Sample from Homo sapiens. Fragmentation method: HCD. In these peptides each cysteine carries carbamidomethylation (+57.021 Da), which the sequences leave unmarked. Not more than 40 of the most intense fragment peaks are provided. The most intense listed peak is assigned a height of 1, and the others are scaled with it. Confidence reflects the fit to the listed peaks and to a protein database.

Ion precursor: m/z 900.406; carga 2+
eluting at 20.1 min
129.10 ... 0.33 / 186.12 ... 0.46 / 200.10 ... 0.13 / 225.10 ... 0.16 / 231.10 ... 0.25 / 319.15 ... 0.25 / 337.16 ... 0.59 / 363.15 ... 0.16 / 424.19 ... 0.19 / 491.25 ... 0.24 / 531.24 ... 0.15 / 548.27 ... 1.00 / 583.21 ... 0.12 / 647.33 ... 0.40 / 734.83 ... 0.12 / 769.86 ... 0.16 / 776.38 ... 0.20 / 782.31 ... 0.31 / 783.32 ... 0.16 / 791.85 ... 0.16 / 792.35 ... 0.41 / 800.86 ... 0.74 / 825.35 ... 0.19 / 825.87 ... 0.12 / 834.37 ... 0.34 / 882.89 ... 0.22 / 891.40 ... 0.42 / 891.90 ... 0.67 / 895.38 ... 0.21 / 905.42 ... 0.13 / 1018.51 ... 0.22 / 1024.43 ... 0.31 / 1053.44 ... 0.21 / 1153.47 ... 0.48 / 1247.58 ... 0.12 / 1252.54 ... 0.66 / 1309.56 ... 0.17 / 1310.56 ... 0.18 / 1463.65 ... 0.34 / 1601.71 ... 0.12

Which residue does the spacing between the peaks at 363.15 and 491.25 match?
Here the gap is 128.10, a match for lysine (K) with its residue mass of 128.09.

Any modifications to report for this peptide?
No, none to report.

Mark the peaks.
186.12 -> internal GK, 200.10 -> b2, 225.10 -> internal HS, 231.10 -> internal TE, 319.15 -> b3-H2O, 337.16 -> b3, 363.15 -> y3, 424.19 -> b4, 491.25 -> y4, 531.24 -> y5-NH3, 548.27 -> y5, 647.33 -> y6, 769.86 -> b14^2, 776.38 -> y7, 782.31 -> b7, 791.85 -> y14-H2O^2, 792.35 -> y14-NH3^2, 800.86 -> y14^2, 825.87 -> b15-NH3^2, 834.37 -> b15^2, 891.40 -> prec-H2O^2, 891.90 -> prec-NH3^2, 895.38 -> b8, 905.42 -> y8, 1018.51 -> y9, 1024.43 -> b9, 1153.47 -> b10, 1247.58 -> y11, 1252.54 -> b11, 1309.56 -> b12, 1310.56 -> b12+i, 1463.65 -> y13

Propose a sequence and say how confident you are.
{"AQHSENDLEEVGKTEN": "99%"}

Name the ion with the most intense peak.
mz=548.27; ion=y5; description=the last 5 residues (GKTEN), charge 1+

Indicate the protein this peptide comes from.
HEAT repeat-containing protein 1 (HEATR1, Q9H583), residues 1879 to 1894.